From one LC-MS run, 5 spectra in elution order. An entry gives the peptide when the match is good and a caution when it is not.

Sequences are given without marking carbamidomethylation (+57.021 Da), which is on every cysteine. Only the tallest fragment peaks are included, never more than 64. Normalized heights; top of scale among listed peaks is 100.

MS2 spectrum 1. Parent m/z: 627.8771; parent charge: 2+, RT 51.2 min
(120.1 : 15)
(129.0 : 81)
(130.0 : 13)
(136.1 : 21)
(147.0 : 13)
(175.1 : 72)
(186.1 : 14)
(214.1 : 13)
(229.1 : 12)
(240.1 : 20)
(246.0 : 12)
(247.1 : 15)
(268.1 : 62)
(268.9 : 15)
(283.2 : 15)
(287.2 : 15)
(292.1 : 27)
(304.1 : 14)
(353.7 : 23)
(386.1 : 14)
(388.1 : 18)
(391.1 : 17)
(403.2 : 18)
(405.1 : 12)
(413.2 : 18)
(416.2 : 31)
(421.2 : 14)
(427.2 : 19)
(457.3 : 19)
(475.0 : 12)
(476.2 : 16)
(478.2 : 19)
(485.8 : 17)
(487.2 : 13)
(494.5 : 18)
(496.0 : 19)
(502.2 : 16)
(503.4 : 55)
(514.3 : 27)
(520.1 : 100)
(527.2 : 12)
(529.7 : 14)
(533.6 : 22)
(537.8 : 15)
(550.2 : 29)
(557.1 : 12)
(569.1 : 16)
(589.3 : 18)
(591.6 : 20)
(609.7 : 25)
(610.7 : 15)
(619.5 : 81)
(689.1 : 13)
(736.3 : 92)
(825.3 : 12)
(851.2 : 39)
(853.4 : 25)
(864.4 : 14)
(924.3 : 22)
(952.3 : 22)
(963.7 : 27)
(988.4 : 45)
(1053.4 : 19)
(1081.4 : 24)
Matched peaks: 147.0 -> y1, 246.0 -> y2, 416.2 -> y4, 503.4 -> y5, 864.4 -> y8, 963.7 -> y9, 292.1 -> b2, 391.1 -> b3, 589.3 -> b5, 129.0 -> y1-H2O, 229.1 -> y2-NH3
Interpretation: YKVVVYSAVVK, probability 75%

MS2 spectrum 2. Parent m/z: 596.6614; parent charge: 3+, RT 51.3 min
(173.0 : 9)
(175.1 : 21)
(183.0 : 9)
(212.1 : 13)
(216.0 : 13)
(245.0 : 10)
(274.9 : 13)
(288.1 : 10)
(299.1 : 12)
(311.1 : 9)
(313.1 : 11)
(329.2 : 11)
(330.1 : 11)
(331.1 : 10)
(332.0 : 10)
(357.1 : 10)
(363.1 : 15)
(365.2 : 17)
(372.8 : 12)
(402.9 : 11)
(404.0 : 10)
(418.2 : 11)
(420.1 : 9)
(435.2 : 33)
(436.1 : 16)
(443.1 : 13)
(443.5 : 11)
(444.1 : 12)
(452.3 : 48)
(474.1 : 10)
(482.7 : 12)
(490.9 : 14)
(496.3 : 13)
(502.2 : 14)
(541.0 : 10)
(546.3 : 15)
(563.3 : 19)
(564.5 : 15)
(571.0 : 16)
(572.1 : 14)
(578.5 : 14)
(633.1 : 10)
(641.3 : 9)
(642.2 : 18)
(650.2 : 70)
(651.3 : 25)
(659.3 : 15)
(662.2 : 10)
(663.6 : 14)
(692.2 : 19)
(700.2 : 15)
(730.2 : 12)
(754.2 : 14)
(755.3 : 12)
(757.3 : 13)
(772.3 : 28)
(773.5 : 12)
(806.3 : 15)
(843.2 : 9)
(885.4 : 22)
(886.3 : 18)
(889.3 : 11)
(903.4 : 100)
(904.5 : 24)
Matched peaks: 363.1 -> y3, 692.2 -> y6, 806.3 -> y7, 903.4 -> y8, 452.3 -> y8^2+, 659.3 -> b6, 772.3 -> b7, 885.4 -> b8, 245.0 -> y2-NH3, 474.1 -> y4-NH3, 641.3 -> b6-H2O, 642.2 -> b6-NH3, 773.5 -> b7 isotope, 904.5 -> y8 isotope
Interpretation: MKALQSLIPNSNKTDK, probability 99%

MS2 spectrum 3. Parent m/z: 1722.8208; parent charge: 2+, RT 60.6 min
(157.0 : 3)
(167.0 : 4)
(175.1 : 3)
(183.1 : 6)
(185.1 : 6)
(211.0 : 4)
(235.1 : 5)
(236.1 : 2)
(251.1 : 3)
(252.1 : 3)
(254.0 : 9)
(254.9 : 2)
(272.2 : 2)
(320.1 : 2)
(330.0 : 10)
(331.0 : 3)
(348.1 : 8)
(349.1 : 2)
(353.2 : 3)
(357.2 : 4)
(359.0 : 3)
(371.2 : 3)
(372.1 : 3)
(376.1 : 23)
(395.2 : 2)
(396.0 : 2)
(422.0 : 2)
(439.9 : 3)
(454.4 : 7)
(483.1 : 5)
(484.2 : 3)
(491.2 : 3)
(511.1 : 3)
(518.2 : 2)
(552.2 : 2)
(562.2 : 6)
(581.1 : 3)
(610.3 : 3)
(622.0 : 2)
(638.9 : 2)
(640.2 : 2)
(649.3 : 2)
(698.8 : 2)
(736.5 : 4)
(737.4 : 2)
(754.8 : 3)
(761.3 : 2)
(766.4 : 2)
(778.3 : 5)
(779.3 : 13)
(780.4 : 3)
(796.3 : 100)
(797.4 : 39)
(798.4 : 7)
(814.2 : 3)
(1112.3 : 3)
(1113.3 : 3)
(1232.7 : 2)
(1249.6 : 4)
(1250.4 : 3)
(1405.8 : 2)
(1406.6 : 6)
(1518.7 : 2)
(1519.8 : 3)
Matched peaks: 376.1 -> y3, 491.2 -> y4, 562.2 -> y5, 796.3 -> y7, 1112.3 -> y11, 1518.7 -> y15, 272.2 -> b3, 359.0 -> y3-NH3, 778.3 -> y7-H2O, 779.3 -> y7-NH3, 254.0 -> b3-H2O, 357.2 -> a4, 780.4 -> y7-NH3 isotope, 797.4 -> y7 isotope
Interpretation: SSPLPSYYSPATTTTTASLIGVHGSGDPHADNSR, probability 90%

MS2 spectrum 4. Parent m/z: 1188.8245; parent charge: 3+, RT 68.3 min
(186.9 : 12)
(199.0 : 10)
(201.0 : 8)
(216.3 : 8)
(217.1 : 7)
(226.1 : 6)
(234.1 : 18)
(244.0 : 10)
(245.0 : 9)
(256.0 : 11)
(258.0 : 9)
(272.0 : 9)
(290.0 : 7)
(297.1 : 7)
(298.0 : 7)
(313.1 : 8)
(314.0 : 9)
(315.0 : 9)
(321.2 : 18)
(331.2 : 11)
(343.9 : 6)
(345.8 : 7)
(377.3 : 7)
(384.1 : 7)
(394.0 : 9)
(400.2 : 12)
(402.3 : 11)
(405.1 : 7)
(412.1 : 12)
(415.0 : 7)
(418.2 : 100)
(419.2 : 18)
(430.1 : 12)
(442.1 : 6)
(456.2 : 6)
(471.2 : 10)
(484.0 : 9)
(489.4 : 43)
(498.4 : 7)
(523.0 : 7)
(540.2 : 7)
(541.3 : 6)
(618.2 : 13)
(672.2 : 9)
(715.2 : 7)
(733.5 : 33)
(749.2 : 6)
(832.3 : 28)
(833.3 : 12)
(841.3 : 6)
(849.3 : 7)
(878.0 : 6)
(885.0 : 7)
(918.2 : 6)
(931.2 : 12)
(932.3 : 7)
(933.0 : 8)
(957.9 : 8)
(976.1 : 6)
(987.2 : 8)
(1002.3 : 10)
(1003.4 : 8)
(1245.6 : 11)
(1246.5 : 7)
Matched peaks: 234.1 -> y2, 321.2 -> y3, 418.2 -> y4, 489.4 -> y5, 618.2 -> y6, 733.5 -> y7, 832.3 -> y8, 931.2 -> y9, 1002.3 -> y10, 1245.6 -> y13, 186.9 -> b2, 400.2 -> y4-H2O, 471.2 -> y5-H2O, 715.2 -> y7-H2O, 256.0 -> b3-H2O, 430.1 -> b5-H2O, 419.2 -> y4 isotope, 833.3 -> y8 isotope, 932.3 -> y9 isotope, 1003.4 -> y10 isotope, 1246.5 -> y13 isotope
Interpretation: VSSSSVGASGNETDEYDCESEEGGEAVVDEAPSSK, probability 90%

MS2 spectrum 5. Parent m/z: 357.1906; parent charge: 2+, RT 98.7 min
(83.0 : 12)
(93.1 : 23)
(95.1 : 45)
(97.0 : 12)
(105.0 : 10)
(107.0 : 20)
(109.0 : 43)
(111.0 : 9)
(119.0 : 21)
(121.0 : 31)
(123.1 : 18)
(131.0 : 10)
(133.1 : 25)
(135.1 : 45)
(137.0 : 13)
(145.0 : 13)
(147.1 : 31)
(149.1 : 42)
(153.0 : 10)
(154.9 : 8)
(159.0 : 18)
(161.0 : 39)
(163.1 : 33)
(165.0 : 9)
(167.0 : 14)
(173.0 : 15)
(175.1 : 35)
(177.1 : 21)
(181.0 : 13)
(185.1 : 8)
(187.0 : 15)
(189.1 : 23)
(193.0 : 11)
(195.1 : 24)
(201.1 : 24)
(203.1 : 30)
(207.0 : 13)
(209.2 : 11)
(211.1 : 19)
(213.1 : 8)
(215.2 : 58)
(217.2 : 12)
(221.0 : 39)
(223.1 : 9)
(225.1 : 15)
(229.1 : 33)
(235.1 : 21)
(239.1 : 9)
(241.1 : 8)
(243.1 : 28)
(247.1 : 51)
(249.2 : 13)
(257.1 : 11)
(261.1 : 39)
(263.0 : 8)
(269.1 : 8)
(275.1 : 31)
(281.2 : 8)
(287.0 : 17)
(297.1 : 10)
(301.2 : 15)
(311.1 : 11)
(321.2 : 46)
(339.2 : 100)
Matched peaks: no ion series assigned
Interpretation: no confident match

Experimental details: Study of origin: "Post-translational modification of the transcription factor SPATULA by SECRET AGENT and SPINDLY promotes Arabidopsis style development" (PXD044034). The sample originates from Arabidopsis thaliana. The sample: material: inflorescence. Cleavage enzyme: trypsin. MS2 spectra: HCD, acquired on Orbitrap Fusion. The fragment scans are low resolution (about ±0.5 m/z).